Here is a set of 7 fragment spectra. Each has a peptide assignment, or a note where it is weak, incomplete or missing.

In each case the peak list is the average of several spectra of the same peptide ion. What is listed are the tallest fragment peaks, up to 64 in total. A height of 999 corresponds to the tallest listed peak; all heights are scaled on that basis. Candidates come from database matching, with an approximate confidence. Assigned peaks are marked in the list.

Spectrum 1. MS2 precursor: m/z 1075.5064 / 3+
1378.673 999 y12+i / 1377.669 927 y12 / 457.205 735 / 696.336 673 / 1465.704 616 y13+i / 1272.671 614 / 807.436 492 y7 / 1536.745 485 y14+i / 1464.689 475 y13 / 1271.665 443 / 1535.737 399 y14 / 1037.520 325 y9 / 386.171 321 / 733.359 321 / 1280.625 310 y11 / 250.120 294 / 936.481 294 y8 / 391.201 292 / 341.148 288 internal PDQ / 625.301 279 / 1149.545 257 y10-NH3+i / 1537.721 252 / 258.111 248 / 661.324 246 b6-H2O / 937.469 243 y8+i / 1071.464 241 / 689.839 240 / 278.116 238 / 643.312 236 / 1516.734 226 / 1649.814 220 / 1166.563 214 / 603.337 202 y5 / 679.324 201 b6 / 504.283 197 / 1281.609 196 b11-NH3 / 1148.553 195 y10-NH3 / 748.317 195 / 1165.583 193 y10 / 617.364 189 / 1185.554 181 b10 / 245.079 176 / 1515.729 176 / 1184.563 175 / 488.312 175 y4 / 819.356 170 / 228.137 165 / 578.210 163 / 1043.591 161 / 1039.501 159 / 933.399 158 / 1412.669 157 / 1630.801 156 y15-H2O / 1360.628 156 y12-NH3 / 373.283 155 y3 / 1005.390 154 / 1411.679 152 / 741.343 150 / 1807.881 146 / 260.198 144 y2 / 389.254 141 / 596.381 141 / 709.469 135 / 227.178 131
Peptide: TIYDSVYN(deam)DLIN(deam)YLASPDQTEGFDDLIK
Est. probability: 0.60
Not ruled out: TIYDSVYNDLIN(deam)YLASPDQ(deam)TEGFDDLIK [0.35]

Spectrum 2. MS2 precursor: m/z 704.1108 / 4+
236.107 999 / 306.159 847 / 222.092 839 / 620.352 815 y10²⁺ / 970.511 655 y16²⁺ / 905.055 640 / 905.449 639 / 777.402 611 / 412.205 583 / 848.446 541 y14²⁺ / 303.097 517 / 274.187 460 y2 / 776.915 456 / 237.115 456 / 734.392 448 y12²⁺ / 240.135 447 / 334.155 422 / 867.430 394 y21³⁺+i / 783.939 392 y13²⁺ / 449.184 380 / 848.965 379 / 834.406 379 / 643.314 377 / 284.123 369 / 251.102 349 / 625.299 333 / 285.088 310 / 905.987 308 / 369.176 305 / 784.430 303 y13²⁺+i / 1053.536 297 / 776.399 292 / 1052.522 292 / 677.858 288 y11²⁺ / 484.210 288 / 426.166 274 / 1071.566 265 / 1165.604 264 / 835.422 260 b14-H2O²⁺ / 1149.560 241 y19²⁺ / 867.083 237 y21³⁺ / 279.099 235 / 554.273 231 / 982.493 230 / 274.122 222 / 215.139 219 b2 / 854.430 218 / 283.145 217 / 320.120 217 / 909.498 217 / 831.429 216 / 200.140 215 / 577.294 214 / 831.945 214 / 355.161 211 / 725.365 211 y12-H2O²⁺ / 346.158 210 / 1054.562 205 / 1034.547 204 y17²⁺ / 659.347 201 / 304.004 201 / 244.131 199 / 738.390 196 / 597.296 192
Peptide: TLDWDDKMLEVLDIPREMLPEVR
Est. probability: 0.90
Not ruled out: n/a

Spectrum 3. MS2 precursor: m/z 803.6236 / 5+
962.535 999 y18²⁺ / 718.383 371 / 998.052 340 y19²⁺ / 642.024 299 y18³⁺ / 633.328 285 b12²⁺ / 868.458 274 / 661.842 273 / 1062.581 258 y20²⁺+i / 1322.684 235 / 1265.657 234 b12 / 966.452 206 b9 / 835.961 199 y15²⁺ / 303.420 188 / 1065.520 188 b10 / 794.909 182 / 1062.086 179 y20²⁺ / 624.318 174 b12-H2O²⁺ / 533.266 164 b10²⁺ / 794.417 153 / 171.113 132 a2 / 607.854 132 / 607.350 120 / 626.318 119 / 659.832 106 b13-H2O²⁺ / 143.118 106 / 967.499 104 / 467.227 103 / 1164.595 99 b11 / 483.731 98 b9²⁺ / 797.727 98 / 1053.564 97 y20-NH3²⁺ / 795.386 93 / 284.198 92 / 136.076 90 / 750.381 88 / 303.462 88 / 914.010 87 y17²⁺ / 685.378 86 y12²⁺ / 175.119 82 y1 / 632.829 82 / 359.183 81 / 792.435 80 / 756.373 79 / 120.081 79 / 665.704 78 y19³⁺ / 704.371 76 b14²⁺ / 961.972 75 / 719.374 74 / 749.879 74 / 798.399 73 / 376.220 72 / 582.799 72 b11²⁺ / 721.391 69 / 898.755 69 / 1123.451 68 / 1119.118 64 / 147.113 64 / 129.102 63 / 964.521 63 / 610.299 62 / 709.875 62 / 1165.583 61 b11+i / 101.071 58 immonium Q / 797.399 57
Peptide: TPVSHDDTIVVTAAEQNLQAPGVSTITADEIRKNPVAR
Est. probability: 0.90
Not ruled out: n/a

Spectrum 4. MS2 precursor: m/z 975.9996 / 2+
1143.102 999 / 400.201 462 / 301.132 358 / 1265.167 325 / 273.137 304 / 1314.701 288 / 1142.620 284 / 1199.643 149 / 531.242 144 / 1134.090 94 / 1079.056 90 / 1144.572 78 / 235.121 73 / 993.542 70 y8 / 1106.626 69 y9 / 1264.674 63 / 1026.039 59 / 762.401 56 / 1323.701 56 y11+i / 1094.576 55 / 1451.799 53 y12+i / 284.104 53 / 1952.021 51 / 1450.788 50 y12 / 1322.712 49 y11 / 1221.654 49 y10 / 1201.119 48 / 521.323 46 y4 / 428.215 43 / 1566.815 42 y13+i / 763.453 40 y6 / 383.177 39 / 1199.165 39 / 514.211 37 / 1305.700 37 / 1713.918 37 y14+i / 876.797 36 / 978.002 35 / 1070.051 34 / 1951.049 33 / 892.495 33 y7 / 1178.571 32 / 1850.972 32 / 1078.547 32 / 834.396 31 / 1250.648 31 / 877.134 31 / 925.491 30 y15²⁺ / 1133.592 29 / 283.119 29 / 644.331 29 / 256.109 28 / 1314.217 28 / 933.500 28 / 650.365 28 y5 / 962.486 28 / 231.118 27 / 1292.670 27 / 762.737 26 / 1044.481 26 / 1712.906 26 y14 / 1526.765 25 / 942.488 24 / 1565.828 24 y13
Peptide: THFDKTDITELEAFRK
Est. probability: 0.90
Not ruled out: n/a

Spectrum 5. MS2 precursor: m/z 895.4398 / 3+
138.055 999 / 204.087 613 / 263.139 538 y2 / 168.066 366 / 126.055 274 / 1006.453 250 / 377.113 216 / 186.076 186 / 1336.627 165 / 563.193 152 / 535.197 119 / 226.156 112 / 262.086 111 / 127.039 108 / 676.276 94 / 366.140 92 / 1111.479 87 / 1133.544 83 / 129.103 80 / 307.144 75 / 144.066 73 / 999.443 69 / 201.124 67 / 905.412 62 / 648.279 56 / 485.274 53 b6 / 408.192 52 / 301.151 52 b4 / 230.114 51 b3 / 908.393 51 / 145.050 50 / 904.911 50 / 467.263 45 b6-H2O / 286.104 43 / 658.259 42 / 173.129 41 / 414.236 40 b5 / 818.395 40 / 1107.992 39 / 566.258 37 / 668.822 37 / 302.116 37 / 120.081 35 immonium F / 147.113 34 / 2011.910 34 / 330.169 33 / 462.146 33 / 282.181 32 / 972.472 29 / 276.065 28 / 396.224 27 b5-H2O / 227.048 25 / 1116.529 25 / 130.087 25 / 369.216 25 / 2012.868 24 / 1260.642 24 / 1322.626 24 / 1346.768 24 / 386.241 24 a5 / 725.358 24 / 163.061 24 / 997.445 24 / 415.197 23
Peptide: TGAALALDGATFSSETTLNNGTNTIPF
Est. probability: 0.60
Not ruled out: n/a

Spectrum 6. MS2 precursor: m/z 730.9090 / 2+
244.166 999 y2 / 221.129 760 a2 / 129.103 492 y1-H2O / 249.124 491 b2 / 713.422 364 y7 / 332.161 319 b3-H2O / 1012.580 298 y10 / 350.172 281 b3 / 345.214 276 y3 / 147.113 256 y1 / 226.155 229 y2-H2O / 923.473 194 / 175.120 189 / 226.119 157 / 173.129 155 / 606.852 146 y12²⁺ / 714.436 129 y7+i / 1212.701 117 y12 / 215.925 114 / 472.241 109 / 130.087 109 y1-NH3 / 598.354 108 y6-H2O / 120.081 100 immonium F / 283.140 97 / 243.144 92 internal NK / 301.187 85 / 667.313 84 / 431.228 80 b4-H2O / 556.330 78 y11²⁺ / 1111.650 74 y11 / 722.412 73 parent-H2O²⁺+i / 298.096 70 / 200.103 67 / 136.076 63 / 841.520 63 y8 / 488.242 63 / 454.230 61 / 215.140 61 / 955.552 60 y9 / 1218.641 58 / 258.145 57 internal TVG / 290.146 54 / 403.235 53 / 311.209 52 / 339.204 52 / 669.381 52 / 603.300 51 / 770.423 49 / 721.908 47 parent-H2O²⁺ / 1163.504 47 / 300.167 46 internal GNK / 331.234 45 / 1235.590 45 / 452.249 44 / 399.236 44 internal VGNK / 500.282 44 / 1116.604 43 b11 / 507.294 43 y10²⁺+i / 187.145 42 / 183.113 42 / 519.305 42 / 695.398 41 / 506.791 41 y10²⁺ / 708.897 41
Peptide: TFTVGNKPTAVTPK
Est. probability: 0.99
Not ruled out: n/a

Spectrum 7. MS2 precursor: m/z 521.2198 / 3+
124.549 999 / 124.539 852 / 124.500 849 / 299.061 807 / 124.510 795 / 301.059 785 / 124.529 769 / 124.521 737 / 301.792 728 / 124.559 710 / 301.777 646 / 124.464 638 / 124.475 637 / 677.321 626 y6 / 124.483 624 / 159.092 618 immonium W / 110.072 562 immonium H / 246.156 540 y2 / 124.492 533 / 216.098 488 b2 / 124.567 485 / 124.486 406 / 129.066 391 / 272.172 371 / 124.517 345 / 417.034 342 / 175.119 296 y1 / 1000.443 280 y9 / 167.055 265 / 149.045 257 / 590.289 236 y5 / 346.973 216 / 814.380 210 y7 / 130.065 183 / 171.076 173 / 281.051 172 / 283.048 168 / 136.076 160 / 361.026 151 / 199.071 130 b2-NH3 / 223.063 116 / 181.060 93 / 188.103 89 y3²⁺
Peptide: TNWC(cam)GEHSSQEAR
Est. probability: 0.99
Not ruled out: n/a

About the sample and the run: Organism(s): Escherichia coli. The spectra were recorded with HCD fragmentation.